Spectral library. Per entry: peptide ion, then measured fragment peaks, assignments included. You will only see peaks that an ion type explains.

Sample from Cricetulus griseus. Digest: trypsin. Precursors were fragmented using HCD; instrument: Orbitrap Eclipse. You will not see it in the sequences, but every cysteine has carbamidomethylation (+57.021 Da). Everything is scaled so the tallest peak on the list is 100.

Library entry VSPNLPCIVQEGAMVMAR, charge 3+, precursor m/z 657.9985
159.112 19 a2
175.119 29 y1
187.107 21 b2
325.187 43 internal-PNL
371.175 32 internal-LPC
377.195 25 y3
470.246 25 internal-PCIV
476.263 35 y4
487.731 30 y9-H2O++
511.286 38 b5
607.304 34 y5
678.343 23 y6
695.353 24 internal-PNLPCI
731.357 46 y13++
735.362 100 y7
881.450 19 b8
992.462 87 y9
1091.530 43 y10
1204.610 15 y11
Probability: 99%

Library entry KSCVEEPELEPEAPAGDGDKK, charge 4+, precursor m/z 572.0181
199.107 22 b2-NH3
209.091 6 internal-EP-H2O
215.139 9 internal-EL-CO
227.102 56 internal-EP
232.112 9 internal-CV-CO
243.135 13 internal-EL
260.107 5 internal-CV
275.208 19 y2
298.140 25 internal-PEA
340.186 7 internal-PEL
362.180 19 y11+++
394.201 47 y8++
429.717 11 y9++
447.251 10 y4
469.230 15 internal-EPEL
475.232 14 b4
494.238 5 y10++
518.255 12 y15+++
542.766 100 y11++
566.283 5 internal-PELEP
598.280 25 y12-H2O++
604.274 28 b5
619.302 12 y6
641.289 7 b11-NH3++
690.338 16 y7
695.324 12 internal-PELEPE
705.323 6 b12-H2O++
715.308 12 b6-H2O
733.315 52 b6
776.878 13 y15++
787.393 63 y8
858.426 23 y9
941.407 8 b8-H2O
959.411 45 b8
987.468 11 y10
1072.493 9 b9
1084.531 26 y11
1201.547 8 b10
Probability: 99%

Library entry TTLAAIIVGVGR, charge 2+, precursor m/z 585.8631
129.102 24 internal-VG-CO
157.097 10 internal-VG
157.134 10 internal-LA-CO
175.108 22 a2
185.092 32 b2-H2O
185.126 12 internal-LA
187.144 7 internal-TL-CO
199.180 16 internal-II-CO
203.102 35 b2
215.139 9 internal-TL
227.175 15 internal-II
232.141 10 y2
256.165 12 internal-LAA
286.176 5 internal-TLA
298.176 46 b3-H2O
316.186 18 b3
331.207 5 y3
357.214 5 internal-TLAA
387.225 15 b4
388.229 48 y4
430.267 6 a5
440.249 21 b5-H2O
458.260 16 b5
487.298 53 y5
553.337 5 b6-H2O
571.341 8 b6
600.382 98 y6
713.464 80 y7
784.501 100 y8
855.539 96 y9
968.622 57 y10
Probability: 99%

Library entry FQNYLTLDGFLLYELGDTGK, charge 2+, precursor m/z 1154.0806
204.135 9 y2
243.109 16 internal-QN
250.119 26 internal-NY-CO
259.108 19 b2-NH3
276.134 97 b2
278.114 28 internal-NY
305.183 23 y3
390.176 55 b3
477.229 42 y5
525.247 36 a4
553.241 34 b4
590.315 42 y6
638.331 19 a5
649.305 16 b5-NH3
666.330 14 b5
719.360 51 y7
749.373 13 b6-H2O
750.348 10 b6-NH3
882.420 68 y8
995.497 67 b8
1108.589 38 y10
1255.662 13 y11
1295.625 9 b11-NH3
1312.678 74 b11
1427.707 83 y13
1540.779 53 y14
1641.838 85 y15
1642.834 100 y15 isotope
1754.943 49 y16
1917.973 13 y17
Probability: 99%

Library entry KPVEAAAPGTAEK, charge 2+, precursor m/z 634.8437
147.112 32 y1
169.133 31 internal-PV-CO
197.128 19 internal-PV
208.144 4 b2-H2O
209.129 5 b2-NH3
226.155 30 b2
240.133 6 internal-AAP
258.143 12 y2-H2O
276.153 9 y2
307.213 22 b3-H2O
325.223 21 b3
326.171 21 internal-PVE
327.165 4 internal-APGT
347.192 13 y3
397.207 14 internal-PVEA
436.252 8 b4-H2O
452.746 6 b10-H2O++
454.262 10 b4
456.206 8 internal-PGTAE
461.747 6 b10++
468.247 11 internal-PVEAA
488.263 10 b11-H2O++
507.287 4 b5-H2O
525.301 13 b5
539.284 7 internal-PVEAAA
570.797 57 y12++
584.301 6 y6-H2O
596.338 12 b6
602.312 100 y6
625.840 82 parent-H2O++
626.335 100 parent-NH3++
649.363 4 b7-H2O
667.376 50 b7
673.345 32 y7
744.388 33 y8
815.424 43 y9
904.489 6 b10-H2O
922.494 10 b10
926.459 7 y10-H2O
944.465 83 y10
993.528 14 b11
1043.530 46 y11
1104.578 5 b12-H2O
1122.585 21 b12
1123.568 14 y12-NH3
1140.583 62 y12
Probability: 99%